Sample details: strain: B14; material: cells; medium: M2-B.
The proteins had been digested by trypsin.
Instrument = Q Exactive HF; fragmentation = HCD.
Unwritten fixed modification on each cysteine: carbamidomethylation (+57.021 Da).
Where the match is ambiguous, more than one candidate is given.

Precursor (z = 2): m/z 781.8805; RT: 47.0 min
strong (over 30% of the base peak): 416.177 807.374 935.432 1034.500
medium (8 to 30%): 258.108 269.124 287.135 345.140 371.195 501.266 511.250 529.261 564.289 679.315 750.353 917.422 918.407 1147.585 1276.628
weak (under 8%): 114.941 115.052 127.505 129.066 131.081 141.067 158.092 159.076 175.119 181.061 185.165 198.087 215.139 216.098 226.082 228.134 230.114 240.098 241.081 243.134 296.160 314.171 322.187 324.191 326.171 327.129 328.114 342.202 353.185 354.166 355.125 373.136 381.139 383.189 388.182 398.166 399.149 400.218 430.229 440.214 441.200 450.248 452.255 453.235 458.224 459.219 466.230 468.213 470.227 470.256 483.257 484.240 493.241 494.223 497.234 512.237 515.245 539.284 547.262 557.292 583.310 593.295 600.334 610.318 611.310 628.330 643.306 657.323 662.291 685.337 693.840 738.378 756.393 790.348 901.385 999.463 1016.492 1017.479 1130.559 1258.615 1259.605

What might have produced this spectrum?
ASQEIVQGADNQFR (almost certain, 99%)

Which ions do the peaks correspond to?
- 129.066: internal GA
- 131.081: a2
- 141.067: b2-H2O
- 158.092: y1-NH3
- 159.076: b2
- 175.119: y1
- 198.087: internal SQ-H2O
- 215.139: internal EI-CO
- 216.098: internal SQ
- 228.134: internal VQ
- 230.114: internal QE-CO
- 240.098: internal QE-H2O
- 243.134: internal EI
- 258.108: internal QE
- 269.124: b3-H2O
- 287.135: b3
- 322.187: y2
- 324.191: internal EIV-H2O
- 327.129: internal SQE-H2O
- 342.202: internal EIV
- 345.140: internal SQE
- 353.185: internal QEI-H2O
- 371.195: internal QEI
- 388.182: a4
- 398.166: b4-H2O
- 399.149: b4-NH3
- 416.177: b4
- 450.248: y3
- 458.224: internal SQEI
- 459.219: y8-H2O++
- 501.266: a5
- 511.250: b5-H2O
- 512.237: b5-NH3
- 529.261: b5
- 547.262: y4-NH3
- 564.289: y4
- 600.334: a6
- 610.318: b6-H2O
- 628.330: b6
- 662.291: y5-NH3
- 679.315: y5
- 693.840: y12-H2O++
- 738.378: b7-H2O
- 750.353: y6
- 756.393: b7
- 790.348: y7-NH3
- 807.374: y7
- 917.422: y8-H2O
- 918.407: y8-NH3
- 935.432: y8
- 1016.492: y9-H2O
- 1017.479: y9-NH3
- 1034.500: y9
- 1130.559: y10-NH3
- 1147.585: y10
- 1258.615: y11-H2O
- 1259.605: y11-NH3
- 1276.628: y11

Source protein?
Uncharacterized protein (PBR_1494, D8DTR0), residues 72 to 85.